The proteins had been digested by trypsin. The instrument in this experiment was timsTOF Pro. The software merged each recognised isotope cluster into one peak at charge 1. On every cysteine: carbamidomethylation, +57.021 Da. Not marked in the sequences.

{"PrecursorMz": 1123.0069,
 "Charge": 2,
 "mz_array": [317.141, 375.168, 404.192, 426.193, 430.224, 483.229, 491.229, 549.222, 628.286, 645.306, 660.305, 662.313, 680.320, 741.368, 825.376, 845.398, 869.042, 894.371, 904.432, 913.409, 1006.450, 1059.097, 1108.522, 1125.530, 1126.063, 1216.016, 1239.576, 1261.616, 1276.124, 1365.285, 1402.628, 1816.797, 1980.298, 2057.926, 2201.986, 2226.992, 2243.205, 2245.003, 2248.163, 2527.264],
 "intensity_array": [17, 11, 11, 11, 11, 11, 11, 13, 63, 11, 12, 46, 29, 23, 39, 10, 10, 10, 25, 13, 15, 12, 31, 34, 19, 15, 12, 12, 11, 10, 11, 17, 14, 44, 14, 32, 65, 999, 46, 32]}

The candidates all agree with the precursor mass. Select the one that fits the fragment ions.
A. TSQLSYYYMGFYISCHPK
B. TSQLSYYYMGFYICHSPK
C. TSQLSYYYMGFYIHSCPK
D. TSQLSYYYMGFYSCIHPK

C: TSQLSYYYMGFYIHSCPK.

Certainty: near certain, 99%
Assigned peaks:
317.141	b3
404.192	y3
430.224	b4
491.229	y4
628.286	y5
662.313	b6-18
680.320	b6
741.368	y6
825.376	b7-18
904.432	y7
1006.450	b8
1108.522	y9
1239.576	y10
1402.628	y11
2245.003	parent